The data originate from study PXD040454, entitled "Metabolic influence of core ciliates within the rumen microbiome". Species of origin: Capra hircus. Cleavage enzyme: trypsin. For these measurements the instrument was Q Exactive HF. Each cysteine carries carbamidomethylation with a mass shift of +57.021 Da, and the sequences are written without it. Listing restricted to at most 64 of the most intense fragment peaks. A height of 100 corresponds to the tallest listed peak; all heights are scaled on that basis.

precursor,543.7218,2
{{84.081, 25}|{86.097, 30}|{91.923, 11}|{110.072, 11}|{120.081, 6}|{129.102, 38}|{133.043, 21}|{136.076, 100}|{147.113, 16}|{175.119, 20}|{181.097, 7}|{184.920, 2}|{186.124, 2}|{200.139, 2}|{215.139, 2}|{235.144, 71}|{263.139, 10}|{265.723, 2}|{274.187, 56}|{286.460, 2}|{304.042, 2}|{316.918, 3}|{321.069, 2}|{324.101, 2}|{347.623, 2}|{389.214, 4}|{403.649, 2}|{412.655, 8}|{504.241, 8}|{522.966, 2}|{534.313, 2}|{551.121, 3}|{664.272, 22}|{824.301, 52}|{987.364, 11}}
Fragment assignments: 175.119 [y1 +R], 274.187 [y2 +V], 389.214 [y3 +D], 504.241 [y4 +D], 664.272 [y5 +C], 824.301 [y6 +C], 412.655 [y6++], 987.364 [y7 +Y], 263.139 [b2 +VY], 403.649 [y6-H2O++], 235.144 [a2], 321.069 [internal CC], 324.101 [internal YC], 551.121 [internal CCDD], 133.043 [imm(C(cam))], 136.076 [imm(Y)]
Peptide call: VYCCDDVR, 99%
Modified residues: only the fixed ones; Chemical formula: C43H67N13O16S2; Monoisotopic mass: 1085.4270 Da; Share of listed intensity explained: 70%; Backbone bonds with an ion: 7 of 7; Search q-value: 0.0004